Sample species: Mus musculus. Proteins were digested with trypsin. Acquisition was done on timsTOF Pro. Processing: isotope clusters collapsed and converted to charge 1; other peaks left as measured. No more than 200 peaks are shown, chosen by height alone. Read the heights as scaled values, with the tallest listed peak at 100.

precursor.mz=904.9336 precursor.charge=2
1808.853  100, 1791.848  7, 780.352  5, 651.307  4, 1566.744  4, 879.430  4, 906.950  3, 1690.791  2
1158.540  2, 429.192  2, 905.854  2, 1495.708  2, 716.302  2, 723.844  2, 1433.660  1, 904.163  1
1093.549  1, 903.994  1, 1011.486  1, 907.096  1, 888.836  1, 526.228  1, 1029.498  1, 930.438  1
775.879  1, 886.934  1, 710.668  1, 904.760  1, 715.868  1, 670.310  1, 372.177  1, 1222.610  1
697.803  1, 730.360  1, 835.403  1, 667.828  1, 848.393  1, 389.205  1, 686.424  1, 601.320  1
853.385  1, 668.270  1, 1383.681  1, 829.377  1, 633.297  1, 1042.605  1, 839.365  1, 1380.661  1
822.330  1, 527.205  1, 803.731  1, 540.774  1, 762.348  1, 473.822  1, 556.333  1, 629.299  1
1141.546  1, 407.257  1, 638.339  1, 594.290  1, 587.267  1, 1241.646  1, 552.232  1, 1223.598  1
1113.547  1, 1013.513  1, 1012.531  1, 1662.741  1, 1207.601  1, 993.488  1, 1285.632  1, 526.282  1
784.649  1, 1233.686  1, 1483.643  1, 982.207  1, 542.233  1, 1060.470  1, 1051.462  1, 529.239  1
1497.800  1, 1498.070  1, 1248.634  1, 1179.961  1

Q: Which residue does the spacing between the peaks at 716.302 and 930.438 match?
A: Difference 214.136, in line with lysine (K) with hydroxyisobutyrylation (residue mass 214.132).

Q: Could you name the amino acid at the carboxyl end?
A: K = lysine.

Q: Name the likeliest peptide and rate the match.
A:
1. LEADGTEK[hydroxyisobutyryl]VEGSMTQK 90%

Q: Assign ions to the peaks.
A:
  594.290 y(5)
  651.307 y(6)
  780.352 y(7)
  879.430 y(8)
  1093.549 y(9)
  1222.610 y(10)
  1380.661 y(12)
  1495.708 y(13)
  1566.744 y(14)
  848.393 y(15)^2+
  429.192 b(4)
  587.267 b(6)
  716.302 b(7)
  930.438 b(8)
  1029.498 b(9)
  1158.540 b(10)
  1433.660 b(13)
  1662.741 b(15)
  633.297 y(6)-18
  762.348 y(7)-18
  839.365 y(15)-18^2+
  1011.486 b(9)-18
  1808.853 precursor

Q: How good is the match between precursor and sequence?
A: The calculated m/z comes out at 904.9328, for an error of +0.9 ppm.